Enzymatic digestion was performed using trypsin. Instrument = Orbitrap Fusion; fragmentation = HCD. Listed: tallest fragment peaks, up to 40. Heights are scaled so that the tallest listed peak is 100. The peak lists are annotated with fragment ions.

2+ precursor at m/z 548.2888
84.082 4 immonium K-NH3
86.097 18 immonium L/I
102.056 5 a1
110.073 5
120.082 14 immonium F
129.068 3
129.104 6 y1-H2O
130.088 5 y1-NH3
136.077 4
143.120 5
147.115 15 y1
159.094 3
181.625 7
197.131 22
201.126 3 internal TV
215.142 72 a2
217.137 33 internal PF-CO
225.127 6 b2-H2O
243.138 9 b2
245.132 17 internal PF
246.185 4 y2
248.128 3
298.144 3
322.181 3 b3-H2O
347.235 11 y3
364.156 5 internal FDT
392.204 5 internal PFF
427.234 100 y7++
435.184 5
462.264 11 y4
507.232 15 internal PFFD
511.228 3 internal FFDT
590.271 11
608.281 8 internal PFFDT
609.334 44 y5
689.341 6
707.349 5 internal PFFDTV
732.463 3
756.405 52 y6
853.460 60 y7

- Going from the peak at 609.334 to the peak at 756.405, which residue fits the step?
  The difference is 147.071, which corresponds to phenylalanine (F), residue mass 147.068.

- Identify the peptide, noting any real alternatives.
  ELPFFDTVK, probability 99%

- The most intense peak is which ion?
  The ion y7++ gives the peak at m/z 427.234; it corresponds to the last 7 residues (PFFDTVK), charge 2+.

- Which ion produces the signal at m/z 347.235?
  mz=347.235; ion=y3; description=the last 3 residues (TVK), charge 1+

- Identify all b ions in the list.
  b2.

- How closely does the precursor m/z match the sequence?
  Theoretical m/z 548.2897; mass error -1.6 ppm.